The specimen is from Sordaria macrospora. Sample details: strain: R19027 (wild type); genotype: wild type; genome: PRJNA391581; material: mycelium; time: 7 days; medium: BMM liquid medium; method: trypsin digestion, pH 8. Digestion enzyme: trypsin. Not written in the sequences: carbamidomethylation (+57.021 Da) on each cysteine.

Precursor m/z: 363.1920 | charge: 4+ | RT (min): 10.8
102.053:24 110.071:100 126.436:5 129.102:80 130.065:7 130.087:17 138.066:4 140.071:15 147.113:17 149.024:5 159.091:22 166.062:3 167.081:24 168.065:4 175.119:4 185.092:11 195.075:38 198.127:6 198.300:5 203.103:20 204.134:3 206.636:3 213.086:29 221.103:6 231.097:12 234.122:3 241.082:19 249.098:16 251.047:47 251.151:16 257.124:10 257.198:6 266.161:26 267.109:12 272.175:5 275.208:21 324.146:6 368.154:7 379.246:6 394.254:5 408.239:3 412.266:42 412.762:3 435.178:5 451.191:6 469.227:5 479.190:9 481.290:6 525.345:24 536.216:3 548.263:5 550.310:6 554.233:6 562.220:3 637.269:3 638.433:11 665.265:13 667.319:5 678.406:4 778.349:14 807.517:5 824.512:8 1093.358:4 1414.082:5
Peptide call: EETEHWLLHKK
Estimated confidence: almost certain
PTMs: none; Intensity explained: 49%; Cleavages seen: 7 of 10; Taxon: Sordaria macrospora; Observed mass: 1448.739 Da; Order not fixed by the main ion series: E1-E4
Fragment assignments: 110.071 = imm(H) | 129.102 = y1-H2O | 130.087 = y1-NH3 | 147.113 = y1 | 159.091 = imm(W) | 198.127 = y3-NH3++ | 206.636 = y3++ | 231.097 = a2 | 241.082 = b2-H2O | 257.198 = y2-H2O | 275.208 = y2 | 368.154 = int. TEH | 379.246 = int. LHK | 394.254 = y3-H2O | 412.266 = y3 | 412.762 = y6++ | 481.290 = y7++ | 525.345 = y4 | 550.310 = int. HWLL | 554.233 = int. TEHW | 638.433 = y5 | 824.512 = y6